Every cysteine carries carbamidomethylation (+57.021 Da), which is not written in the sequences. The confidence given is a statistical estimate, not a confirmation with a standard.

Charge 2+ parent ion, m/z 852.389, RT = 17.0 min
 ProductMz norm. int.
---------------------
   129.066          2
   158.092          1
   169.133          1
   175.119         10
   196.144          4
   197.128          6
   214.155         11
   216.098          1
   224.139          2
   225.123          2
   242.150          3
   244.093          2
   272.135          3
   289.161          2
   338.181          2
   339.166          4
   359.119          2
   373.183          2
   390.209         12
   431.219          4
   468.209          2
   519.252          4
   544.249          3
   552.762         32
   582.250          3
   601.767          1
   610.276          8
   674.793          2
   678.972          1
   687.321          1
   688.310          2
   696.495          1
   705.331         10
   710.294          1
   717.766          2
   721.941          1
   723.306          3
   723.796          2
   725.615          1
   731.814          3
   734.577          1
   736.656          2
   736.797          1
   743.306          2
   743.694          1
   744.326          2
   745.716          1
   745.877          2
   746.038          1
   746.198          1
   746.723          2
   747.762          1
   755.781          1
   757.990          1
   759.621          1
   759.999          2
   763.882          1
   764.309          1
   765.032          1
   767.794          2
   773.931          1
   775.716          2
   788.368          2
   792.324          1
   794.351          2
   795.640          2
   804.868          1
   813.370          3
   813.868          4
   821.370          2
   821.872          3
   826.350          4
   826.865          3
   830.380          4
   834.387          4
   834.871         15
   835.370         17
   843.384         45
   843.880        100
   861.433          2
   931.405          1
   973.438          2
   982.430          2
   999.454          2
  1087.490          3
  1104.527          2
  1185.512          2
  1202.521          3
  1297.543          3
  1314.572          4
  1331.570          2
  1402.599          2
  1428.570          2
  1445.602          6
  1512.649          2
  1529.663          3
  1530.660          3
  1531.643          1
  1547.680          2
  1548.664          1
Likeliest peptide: QINEDNERWETNR
Assignment confidence: confident
Competing matches: nothing close
Modified residues: none; Molecular formula: C69H106N24O27; Intensity explained: 70%; Bonds covered: 11 of 12; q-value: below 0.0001; Protein match: Pre-mRNA-splicing factor ATP-dependent RNA helicase PRP16 (DHX38, Q92620); Position in protein: 369-381; Protein's organism: Homo sapiens
Annotation:
843.88	p-NH3^2
843.38	p-H2O^2
552.76	y8^2
390.21	y3
214.16	a2
175.12	y1
705.33	y5
610.28	y9^2
1445.60	y11-NH3
519.25	y4
431.22	y6^2
1314.57	b10
339.17	b3-NH3
1202.52	y9-NH3
582.25	b5-H2O
544.25	y8-NH3^2
1087.49	y8-NH3
1297.54	b10-NH3
1530.66	b12 13C
731.81	y11^2
723.31	y11-NH3^2
1529.66	b12
272.14	y2-NH3
242.15	b2
861.43	y6
244.09	internal NE
373.18	y3-NH3
289.16	y2
982.43	b8-NH3
225.12	b2-NH3
999.45	b8
1331.57	y10-NH3
224.14	b2-H2O
1104.53	y8
788.37	y12^2
688.31	y5-NH3
338.18	b3-H2O
468.21	b4-NH3
674.79	y10^2
359.12	internal NED
158.09	y1-NH3
687.32	y5-H2O
601.77	y9-NH3^2
216.10	internal TN

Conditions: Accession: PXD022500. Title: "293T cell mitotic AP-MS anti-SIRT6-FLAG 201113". Material from Homo sapiens was analysed. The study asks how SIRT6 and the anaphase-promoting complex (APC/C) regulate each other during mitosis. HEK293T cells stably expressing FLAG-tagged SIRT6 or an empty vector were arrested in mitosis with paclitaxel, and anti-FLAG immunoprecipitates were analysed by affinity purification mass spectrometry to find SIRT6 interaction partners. Sample details: strain: HEK293T; material: cells; treatment: paclitaxel (mitotic arrest); time: mitosis; medium: DMEM with 10% fetal bovine serum; extract: anti-FLAG immunoprecipitation, in-gel digest. Digestion enzyme: trypsin. Tandem mass spectra were obtained on Q Exactive HF by means of HCD fragmentation.